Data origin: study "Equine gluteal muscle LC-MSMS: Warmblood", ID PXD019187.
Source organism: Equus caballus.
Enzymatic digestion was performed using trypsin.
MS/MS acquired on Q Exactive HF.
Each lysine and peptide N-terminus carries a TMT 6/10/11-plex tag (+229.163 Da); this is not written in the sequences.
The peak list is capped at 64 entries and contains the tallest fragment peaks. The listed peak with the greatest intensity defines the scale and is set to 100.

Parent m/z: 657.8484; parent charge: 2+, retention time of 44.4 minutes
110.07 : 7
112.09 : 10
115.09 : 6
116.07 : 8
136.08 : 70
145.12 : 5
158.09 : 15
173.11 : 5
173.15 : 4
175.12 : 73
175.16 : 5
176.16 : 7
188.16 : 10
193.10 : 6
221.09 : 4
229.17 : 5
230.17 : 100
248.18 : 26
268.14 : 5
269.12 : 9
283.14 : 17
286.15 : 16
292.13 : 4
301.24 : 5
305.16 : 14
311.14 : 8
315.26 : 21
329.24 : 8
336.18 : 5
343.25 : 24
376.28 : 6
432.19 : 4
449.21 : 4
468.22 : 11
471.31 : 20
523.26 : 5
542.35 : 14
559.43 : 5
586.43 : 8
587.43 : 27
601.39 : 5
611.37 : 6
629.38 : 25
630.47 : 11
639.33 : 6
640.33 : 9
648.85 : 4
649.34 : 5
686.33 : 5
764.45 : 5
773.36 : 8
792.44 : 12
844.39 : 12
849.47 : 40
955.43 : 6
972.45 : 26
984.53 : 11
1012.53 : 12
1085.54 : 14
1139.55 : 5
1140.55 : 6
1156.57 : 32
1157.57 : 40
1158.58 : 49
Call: LQASYGYQR (very strong)
Modified residues: only the fixed ones | Molecular formula: C56[13C]4H92N15[15N]O17 | Calculated monoisotopic mass: 1313.6931 Da | Precursor error: -8.2 ppm | Matched intensity: 59% | Bonds covered: 8 of 8 | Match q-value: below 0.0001 | Measured neutral mass: 1313.682 Da | Order not shown by the fragments: none
Assignments: 112.09 = immonium R-NH3; 136.08 = immonium Y; 158.09 = y1-NH3; 175.12 = y1; 193.10 = int(YG-CO); 221.09 = int(YG); 230.17 = whole tag; 286.15 = y2-NH3; 292.13 = int(YQ); 315.26 = a1; 343.25 = b1; 449.21 = y3-NH3; 471.31 = b2; 523.26 = y4; 542.35 = b3; 601.39 = a4; 611.37 = b4-H2O; 629.38 = b4; 648.85 = precursor-H2O++; 649.34 = precursor-NH3++; 686.33 = y5; 764.45 = a5; 773.36 = y6; 792.44 = b5; 844.39 = y7; 849.47 = b6; 955.43 = y8-NH3; 972.45 = y8; 984.53 = a7; 1012.53 = b7